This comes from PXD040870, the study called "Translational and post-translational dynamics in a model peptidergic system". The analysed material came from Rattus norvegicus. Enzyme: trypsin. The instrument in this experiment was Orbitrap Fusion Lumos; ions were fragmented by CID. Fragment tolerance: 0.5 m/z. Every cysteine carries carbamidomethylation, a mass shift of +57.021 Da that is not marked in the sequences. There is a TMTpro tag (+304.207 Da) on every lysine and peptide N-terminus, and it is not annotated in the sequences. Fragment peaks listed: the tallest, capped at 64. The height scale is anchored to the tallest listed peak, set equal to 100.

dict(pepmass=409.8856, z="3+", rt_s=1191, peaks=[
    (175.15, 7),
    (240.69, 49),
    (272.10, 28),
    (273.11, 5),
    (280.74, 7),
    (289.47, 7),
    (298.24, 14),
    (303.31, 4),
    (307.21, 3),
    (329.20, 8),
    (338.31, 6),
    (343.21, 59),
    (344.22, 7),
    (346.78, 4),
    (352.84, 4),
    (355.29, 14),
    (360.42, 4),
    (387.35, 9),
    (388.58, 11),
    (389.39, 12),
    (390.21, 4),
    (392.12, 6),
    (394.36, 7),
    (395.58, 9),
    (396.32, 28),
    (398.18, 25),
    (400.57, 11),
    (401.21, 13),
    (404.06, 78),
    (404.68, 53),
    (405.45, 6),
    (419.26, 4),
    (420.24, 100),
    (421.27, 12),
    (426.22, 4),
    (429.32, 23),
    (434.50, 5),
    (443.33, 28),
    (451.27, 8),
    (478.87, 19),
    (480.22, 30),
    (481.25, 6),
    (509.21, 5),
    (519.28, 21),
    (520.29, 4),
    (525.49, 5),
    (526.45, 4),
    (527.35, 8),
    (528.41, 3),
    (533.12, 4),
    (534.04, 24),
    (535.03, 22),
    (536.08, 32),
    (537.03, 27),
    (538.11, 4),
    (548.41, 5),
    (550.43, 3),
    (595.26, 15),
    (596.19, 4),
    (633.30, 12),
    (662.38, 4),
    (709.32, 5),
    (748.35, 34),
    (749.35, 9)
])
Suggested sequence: DVNDHAPR, probability 0.99
Modified residues: only the fixed ones | Elemental formula: C45[13C]7H83N15[15N]2O17 | Cleavages seen: 7 of 7 | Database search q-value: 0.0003 | Order not fixed by the main ion series: none
Matched peaks: y1 +R at 175.15, y2 +P at 272.10, y3 +A at 343.21, y4 +H at 480.22, y4++ at 240.69, y5 +D at 595.26, y5++ at 298.24, y6 +N at 709.32, y6++ at 355.29, y7++ +V at 404.68, b1 +D at 420.24, b2 +V at 519.28, b3 +N at 633.30, b4 +D at 748.35, b5++ +H at 443.33, b6++ +A at 478.87, b7++ +P at 527.35, precursor-H2O+++ at 404.06, b1 13C at 421.27, y4 13C at 481.25, b2 13C at 520.29, y5 13C at 596.19, b4 13C at 749.35